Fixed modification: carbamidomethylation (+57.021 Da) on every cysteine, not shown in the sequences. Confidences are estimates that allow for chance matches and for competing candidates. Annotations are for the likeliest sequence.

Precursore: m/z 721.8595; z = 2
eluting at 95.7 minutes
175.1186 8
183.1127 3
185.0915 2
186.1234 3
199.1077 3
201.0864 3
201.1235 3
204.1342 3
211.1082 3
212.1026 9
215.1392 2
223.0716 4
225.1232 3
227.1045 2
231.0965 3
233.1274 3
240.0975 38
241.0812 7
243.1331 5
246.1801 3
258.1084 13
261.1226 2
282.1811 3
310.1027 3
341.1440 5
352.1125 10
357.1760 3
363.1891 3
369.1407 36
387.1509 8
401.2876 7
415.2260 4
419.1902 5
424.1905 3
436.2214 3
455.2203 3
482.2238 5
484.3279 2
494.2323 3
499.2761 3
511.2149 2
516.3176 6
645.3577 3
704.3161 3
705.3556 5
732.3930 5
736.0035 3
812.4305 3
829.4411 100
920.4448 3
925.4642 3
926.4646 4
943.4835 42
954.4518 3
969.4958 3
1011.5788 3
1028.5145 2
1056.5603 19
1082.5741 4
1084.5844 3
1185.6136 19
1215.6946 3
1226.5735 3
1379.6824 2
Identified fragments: 829.4411 (y7); 943.4835 (y8); 240.0975 (b2-H2O); 369.1407 (b3-H2O); 1185.6136 (y10); 1056.5603 (y9); 258.1084 (b2); 212.1026 (internal-NP); 387.1509 (b3); 175.1186 (y1); 241.0812 (b2-NH3); 401.2876 (y3); 516.3176 (y4); 482.2238 (b4-H2O); 732.3930 (y6); 243.1331 (internal-EL); 415.2260 (y7 2+); 926.4646 (y8-NH3); 225.1232 (internal-EL-H2O); 357.1760 (internal-ELN); 645.3577 (y5); 925.4642 (y8-H2O); 215.1392 (internal-EL-CO); 185.0915 (internal-PS)
Rank 1: EQELNPSEDILR
Confidence: high
Modifications: none
Molecular formula: C60H99N17O24
Error: -0.3 ppm
Share of listed intensity explained: 73%
Cleavages seen: 9 of 11
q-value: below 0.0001
Source protein: peptidylprolyl isomerase (aq_1695, O67600)
Residues: 123-134
Protein's organism: Aquifex aeolicus
Precursor neutral mass: 1441.704 Da
Order not fixed by the main ion series: E1-Q2

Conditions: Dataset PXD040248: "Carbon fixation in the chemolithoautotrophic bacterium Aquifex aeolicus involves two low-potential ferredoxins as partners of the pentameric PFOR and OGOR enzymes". organism=Aquifex aeolicus. Sample details: strain: VF5; material: cells; medium: SME mineral medium with thiosulfate under H2/CO2; time: late exponential phase; extract: total protein extract (5% SDS), S-Trap digestion. The proteins had been digested by trypsin. These are HCD spectra acquired on Q Exactive.